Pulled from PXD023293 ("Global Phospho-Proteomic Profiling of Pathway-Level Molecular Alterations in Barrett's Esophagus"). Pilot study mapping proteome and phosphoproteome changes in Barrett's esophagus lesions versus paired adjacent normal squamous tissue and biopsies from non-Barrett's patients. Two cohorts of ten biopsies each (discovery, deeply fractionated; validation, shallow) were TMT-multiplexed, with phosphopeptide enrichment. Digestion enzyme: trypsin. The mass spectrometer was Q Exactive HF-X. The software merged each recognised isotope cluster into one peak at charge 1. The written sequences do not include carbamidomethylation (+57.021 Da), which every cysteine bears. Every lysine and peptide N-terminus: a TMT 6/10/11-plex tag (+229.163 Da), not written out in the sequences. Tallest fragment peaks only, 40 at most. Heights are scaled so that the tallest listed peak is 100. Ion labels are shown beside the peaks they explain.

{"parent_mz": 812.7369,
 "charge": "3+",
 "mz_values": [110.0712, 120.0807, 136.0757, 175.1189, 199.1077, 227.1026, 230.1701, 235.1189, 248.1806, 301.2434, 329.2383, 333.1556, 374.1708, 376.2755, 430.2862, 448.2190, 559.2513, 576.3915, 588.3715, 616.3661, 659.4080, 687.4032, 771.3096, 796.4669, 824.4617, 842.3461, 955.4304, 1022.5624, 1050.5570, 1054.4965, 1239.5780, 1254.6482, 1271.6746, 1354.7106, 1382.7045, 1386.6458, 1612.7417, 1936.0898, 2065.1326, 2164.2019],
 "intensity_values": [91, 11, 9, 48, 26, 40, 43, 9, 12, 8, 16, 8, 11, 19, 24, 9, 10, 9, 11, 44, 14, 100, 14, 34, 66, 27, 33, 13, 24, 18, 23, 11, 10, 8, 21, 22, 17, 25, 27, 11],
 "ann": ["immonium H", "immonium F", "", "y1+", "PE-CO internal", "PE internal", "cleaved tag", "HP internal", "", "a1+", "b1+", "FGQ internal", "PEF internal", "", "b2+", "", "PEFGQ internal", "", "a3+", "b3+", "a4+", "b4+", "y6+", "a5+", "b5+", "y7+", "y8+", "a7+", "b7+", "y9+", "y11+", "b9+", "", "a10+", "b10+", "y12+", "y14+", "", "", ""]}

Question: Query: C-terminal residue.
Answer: It is arginine (R).

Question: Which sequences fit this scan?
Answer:
- VTWAHPEFGQVLASCSFDR | 0.99

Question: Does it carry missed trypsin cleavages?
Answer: There are none.

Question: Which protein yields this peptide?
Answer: Nucleoporin SEH1 (SEH1L, Q96EE3), residues 63 to 81.